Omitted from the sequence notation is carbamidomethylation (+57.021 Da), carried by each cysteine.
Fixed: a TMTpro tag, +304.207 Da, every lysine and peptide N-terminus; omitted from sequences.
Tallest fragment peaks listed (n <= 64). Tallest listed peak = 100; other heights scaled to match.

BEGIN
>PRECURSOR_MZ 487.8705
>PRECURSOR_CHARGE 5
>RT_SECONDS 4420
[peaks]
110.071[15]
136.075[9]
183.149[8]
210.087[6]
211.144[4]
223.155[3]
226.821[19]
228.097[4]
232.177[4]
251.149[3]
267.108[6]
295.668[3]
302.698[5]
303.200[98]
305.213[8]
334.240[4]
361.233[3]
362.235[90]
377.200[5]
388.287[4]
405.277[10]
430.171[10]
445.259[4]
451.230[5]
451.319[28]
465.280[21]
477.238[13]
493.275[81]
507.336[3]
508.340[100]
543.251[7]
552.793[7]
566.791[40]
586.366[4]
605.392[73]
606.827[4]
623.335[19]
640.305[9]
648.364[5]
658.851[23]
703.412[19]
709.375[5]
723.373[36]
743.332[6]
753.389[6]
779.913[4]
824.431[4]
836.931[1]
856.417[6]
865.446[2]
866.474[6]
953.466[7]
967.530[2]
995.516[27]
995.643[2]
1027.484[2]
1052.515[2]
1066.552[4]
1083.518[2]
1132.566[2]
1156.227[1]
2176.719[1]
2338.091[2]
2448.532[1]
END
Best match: GMPLYEHIAELNGTPGK (prob. 99%)
Elemental formula: C97[13C]14H177N23[15N]4O31S | Monoisotopic mass: 2434.3176 Da | Precursor error: -0.6 ppm | Matched intensity: 84% | Neutral mass: 2434.316 Da | Order not shown by the fragments: P3-L4
Matched peaks: {"110.071": "imm. H", "136.075": "imm. Y", "183.149": "int PL-CO", "211.144": "int PL", "223.155": "int HI-CO", "251.149": "int HI", "267.108": "int EH", "303.200": "y3^2+", "305.213": "intact tag", "334.240": "a1", "362.235": "b1", "430.171": "int YEH", "451.230": "int EHIA", "451.319": "y1", "465.280": "a2", "493.275": "b2", "508.340": "y2", "543.251": "int LYEH", "566.791": "b7^2+", "605.392": "y3", "623.335": "b8^2+", "640.305": "int PLYEH", "658.851": "b9^2+", "703.412": "b4", "723.373": "b10^2+", "753.389": "int PLYEHI", "779.913": "b11^2+", "836.931": "b12^2+", "865.446": "b13^2+", "866.474": "b5", "995.516": "b6", "1132.566": "b7"}

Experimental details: Protease used: trypsin. Instrument = Orbitrap Fusion Lumos.